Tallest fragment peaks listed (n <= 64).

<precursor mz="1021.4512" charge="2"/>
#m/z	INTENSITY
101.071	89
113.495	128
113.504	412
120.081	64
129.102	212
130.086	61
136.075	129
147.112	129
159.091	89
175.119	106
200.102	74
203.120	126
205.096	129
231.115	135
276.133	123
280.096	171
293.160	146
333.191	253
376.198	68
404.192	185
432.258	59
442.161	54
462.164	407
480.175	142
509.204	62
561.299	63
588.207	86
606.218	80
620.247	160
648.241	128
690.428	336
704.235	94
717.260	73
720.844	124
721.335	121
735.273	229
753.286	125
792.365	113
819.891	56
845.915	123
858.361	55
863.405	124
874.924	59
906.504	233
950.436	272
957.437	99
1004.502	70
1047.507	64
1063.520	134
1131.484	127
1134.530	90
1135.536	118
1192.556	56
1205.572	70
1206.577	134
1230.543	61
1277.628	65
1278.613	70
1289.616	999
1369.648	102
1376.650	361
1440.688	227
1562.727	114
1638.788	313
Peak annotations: 129.102 (y1-H2O+), 130.086 (y1-NH3+), 147.112 (y1+), 159.091 (imm W), 280.096 (int C(+47.98)K), 333.191 (y2+), 432.258 (y3+), 462.164 (b4-H2O+), 480.175 (b4+), 561.299 (y4+), 648.241 (b5-H2O+), 721.335 (y5+), 735.273 (b6-H2O+), 753.286 (b6+), 792.365 (y6+), 845.915 (y14++), 863.405 (y7+), 950.436 (y8+), 1063.520 (y9+), 1192.556 (y10+), 1289.616 (y11+), 1376.650 (y12+), 1562.727 (y13+)
Top hit: EAC(+47.98)KWSPELSAAC(+57.02)EVWK
P(correct): 85%
Molecular formula: C88H132N22O30S2
Precursor mass error: -2.1 ppm
Residues whose order the peaks leave open: E1-C3

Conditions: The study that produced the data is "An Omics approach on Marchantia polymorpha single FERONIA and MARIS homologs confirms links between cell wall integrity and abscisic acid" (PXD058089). Material from Marchantia polymorpha was analysed. Experimental condition: run type: fraction series; material: thallus with rhizoids; pooled conditions: Tak-1, Tak-2, Mpfer-1, Mpmri-1; extract: strong cation exchange fractionation; fraction: SCX fraction 5. The peptides come from proteins digested with trypsin. How were the spectra acquired? On Q Exactive Plus, using HCD.